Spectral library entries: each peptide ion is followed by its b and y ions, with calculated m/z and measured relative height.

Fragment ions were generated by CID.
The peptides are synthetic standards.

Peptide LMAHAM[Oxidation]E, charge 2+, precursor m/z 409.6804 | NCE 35
148.060	14	y1
245.132	22	b2
252.100	1	y4^2
295.096	5	y2
316.169	6	b3
336.154	15	b6^2
353.138	2	y6^2
366.133	9	y3
453.228	5	b4
503.192	14	y4
524.265	4	b5
574.229	100	y5
671.300	34	b6
705.269	19	y6

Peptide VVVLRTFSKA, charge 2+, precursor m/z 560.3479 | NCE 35
199.144	29	b2
218.150	9	y2
284.202	2	b5^2
298.213	15	b3
305.182	9	y3
355.203	1	y6^2
408.261	2	b7^2
411.297	9	b4
451.777	4	b8^2
452.250	12	y4
461.279	100	y8^2
510.814	39	y9^2
515.824	55	b9^2
553.298	9	y5
567.398	8	b5
668.445	9	b6
709.399	25	y6
815.514	49	b7
822.483	39	y7
902.546	64	b8
921.552	95	y8
1020.620	3	y9
1030.641	2	b9

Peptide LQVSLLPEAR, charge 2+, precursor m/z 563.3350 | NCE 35
242.150	45	b2
246.156	4	y2
341.218	20	b3
375.199	2	y3
393.229	1	y7^2
428.250	7	b4
442.764	3	y8^2
472.251	80	y4
506.793	12	y9^2
541.334	60	b5
585.336	46	y5
654.419	35	b6
698.420	18	y6
751.471	1	b7
785.452	72	y7
880.514	8	b8
884.520	100	y8
951.551	2	b9

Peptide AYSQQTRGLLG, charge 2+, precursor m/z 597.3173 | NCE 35
189.123	9	y2
235.108	3	b2
258.169	3	y5^2
302.207	1	y3
322.140	1	b3
359.229	2	y4
436.751	1	y8^2
450.198	8	b4
480.267	12	y9^2
503.259	35	b9^2
515.330	5	y5
559.801	100	b10^2
561.799	3	y10^2
578.257	3	b5
616.378	6	y6
679.305	2	b6
744.436	5	y7
835.406	7	b7
872.495	2	y8
892.427	2	b8
959.527	7	y9
1005.511	41	b9

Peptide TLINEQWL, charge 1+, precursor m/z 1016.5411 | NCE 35
446.240	3	y3
571.309	8	b5
689.325	8	y5
699.367	29	b6
802.409	14	y6
885.446	100	b7

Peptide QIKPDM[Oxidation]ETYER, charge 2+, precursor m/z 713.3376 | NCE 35
242.150	4	b2
304.162	2	y2
370.245	3	b3
422.679	1	y6^2
467.225	6	y3
528.719	6	y8^2
568.273	10	y4
582.325	7	b5
592.766	65	y9^2
626.282	2	b10^2
649.308	13	y10^2
697.315	11	y5
844.351	31	y6
858.403	2	b7
959.378	3	y7
1056.430	100	y8
1184.525	19	y9
1251.556	5	b10

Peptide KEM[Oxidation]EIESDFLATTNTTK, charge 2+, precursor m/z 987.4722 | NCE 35
349.208	5	y3
405.180	2	b3
425.237	1	y8^2
463.251	14	y4
489.708	3	b8^2
534.223	6	b4
556.285	2	y10^2
563.242	4	b9^2
564.299	18	y5
599.801	5	y11^2
647.307	16	b5
655.303	4	b11^2
664.322	10	y12^2
665.346	32	y6
705.826	3	b12^2
720.864	3	y13^2
736.384	41	y7
756.350	7	b13^2
776.349	18	b6
785.386	3	y14^2
813.372	23	b14^2
849.468	21	y8
858.903	5	y15^2
863.382	6	b7
914.419	16	b16^2
923.425	28	y16^2
978.408	100	b8
996.536	25	y9
1111.563	19	y10
1125.477	11	b9
1198.595	58	y11
1238.561	26	b10
1309.598	28	b11
1327.638	51	y12
1410.646	14	b12
1440.722	22	y13
1511.693	6	b13
1569.764	8	y14
1625.736	4	b14
1716.800	4	y15
1726.784	2	b15
1827.832	1	b16
1845.842	4	y16

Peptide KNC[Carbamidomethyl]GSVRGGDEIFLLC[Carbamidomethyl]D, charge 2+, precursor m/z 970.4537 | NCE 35
294.075	7	y2
403.176	2	b3
407.159	7	y3
458.725	1	b9^2
516.238	1	b10^2
520.244	5	y4
547.229	1	b5
580.759	3	b11^2
637.301	8	b12^2
646.298	4	b6
647.808	2	y11^2
667.312	8	y5
697.343	5	y12^2
710.836	15	b13^2
767.378	46	b14^2
769.369	2	y14^2
780.396	3	y6
802.399	12	b7
823.920	100	b15^2
849.385	5	y15^2
859.420	2	b8
903.935	52	b16^2
906.406	8	y16^2
909.439	7	y7
916.442	6	b9
1031.469	34	b10
1138.509	1	y10
1160.511	11	b11
1273.595	28	b12
1294.610	5	y11
1393.678	2	y12
1420.664	17	b13
1480.710	1	y13
1533.748	15	b14
1537.732	3	y14
1646.832	7	b15
1697.762	4	y15
1811.805	3	y16

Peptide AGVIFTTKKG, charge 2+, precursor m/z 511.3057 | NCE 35
204.134	10	y2
228.134	32	b3
332.229	7	y3
341.218	13	b4
397.742	37	y7^2
433.277	14	y4
447.276	32	y8^2
473.790	7	b9^2
475.787	21	y9^2
488.287	18	b5
534.325	29	y5
589.334	5	b6
681.393	100	y6
690.382	5	b7
794.477	42	y7
818.477	11	b8
893.545	4	y8

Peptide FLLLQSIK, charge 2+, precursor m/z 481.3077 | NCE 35
260.197	1	y2
261.160	40	b2
347.229	6	y3
351.231	3	y6^2
374.244	14	b3
407.773	2	y7^2
475.287	6	y4
588.372	28	y5
615.386	2	b5
701.456	100	y6
702.419	34	b6
814.540	3	y7
815.503	2	b7